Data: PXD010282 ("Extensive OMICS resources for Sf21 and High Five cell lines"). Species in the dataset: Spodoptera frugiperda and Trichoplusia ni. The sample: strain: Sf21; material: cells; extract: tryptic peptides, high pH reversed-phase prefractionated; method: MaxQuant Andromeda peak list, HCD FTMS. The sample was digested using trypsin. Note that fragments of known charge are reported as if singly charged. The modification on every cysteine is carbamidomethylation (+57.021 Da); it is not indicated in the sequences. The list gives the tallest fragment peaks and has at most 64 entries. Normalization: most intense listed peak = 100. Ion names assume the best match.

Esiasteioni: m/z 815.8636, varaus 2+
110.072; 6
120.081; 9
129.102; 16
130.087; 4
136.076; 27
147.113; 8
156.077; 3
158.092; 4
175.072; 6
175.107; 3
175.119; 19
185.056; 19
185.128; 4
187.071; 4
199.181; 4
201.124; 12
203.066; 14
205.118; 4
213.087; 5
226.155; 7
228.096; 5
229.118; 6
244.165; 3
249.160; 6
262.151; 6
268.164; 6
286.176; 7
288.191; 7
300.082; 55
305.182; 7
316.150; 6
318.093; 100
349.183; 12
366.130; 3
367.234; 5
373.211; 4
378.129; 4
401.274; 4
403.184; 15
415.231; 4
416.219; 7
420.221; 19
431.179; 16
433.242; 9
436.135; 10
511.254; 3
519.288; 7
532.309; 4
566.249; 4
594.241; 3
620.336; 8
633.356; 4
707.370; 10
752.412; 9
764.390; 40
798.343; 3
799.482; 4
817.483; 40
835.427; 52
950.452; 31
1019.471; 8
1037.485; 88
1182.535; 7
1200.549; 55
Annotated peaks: {"y1+": 175.12, "y2+": 262.15, "y3+": 349.18, "y4+": 420.22, "y5+": 519.29, "y6+": 620.34, "y7+": 707.37, "y8+": 764.39, "y9+": 835.43, "y10+": 950.45, "y11+": 1037.49, "y12+": 1200.55, "b2+": 203.07, "b3+": 318.09, "b4+": 431.18, "b5+": 594.24, "y1-NH3+": 158.09, "y11-H2O+": 1019.47, "y12-H2O+": 1182.54, "b2-H2O+": 185.06, "b3-H2O+": 300.08, "a2+": 175.07, "a4+": 403.18, "a5+": 566.25, "DA internal": 187.07, "TV internal": 201.12, "DL internal": 229.12, "SDL internal": 316.15, "YSD internal": 366.13, "imm(Y)": 136.08}
Putative peptide: DSDLYSDAGSTVASSR
Probability: 0.99
Next best: none close
Modified residues: none | Elemental formula: C65H103N19O30 | Intensity explained: 74% | Cleavages seen: 14 of 15